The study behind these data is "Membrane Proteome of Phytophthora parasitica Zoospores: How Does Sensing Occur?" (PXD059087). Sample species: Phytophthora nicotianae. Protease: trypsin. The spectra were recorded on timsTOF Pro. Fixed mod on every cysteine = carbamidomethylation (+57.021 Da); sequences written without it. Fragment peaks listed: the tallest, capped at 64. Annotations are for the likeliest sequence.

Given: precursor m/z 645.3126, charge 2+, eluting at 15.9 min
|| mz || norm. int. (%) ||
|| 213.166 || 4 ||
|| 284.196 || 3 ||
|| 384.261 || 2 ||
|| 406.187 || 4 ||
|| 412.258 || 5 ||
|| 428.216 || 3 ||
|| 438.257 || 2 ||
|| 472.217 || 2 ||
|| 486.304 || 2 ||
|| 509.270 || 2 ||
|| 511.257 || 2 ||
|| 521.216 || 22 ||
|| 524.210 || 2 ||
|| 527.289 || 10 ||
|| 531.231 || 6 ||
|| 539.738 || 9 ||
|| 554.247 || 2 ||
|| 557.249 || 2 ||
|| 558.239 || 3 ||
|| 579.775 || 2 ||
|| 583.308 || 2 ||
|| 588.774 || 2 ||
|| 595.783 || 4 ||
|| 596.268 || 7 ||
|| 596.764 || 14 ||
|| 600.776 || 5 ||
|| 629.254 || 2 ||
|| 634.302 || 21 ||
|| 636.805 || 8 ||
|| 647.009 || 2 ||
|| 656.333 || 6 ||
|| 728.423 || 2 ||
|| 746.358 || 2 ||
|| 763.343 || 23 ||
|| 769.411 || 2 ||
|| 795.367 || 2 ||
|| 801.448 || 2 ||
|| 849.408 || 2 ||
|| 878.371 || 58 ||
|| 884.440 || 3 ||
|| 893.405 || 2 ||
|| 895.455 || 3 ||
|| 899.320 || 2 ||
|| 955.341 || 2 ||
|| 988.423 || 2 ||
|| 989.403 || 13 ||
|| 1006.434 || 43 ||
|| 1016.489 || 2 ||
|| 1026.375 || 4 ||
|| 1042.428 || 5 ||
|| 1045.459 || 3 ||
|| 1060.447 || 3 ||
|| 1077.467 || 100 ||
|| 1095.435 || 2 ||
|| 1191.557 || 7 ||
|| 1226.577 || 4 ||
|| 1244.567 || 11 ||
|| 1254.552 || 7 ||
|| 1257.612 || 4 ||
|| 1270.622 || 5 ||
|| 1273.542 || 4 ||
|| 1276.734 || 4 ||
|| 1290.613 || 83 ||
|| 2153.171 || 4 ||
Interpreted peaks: 406.19 -> y(3) | 521.22 -> y(4) | 634.30 -> y(5) | 763.34 -> y(6) | 878.37 -> y(7) | 1006.43 -> y(8) | 1077.47 -> y(9) | 595.78 -> y(10)^2+ | 284.20 -> b(3) | 412.26 -> b(4) | 527.29 -> b(5) | 656.33 -> b(6) | 769.41 -> b(7) | 884.44 -> b(8) | 988.42 -> y(8)-H2O | 989.40 -> y(8)-NH3 | 1060.45 -> y(9)-NH3 | 509.27 -> b(5)-H2O | 384.26 -> a(4) | 636.81 -> precursor-NH3^2+ | 428.22 -> internal LAQD
Peptide call: VLAQDEIDACR (confidence 0.99)
PTMs: only the fixed ones
Chemical formula: C52H88N16O20S
Precursor error: +1.9 ppm
Share of listed intensity explained: 59%
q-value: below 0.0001
Protein's organism: Phytophthora nicotianae
Observed mass: 1288.611 Da
Order not fixed by the main ion series: A9-R11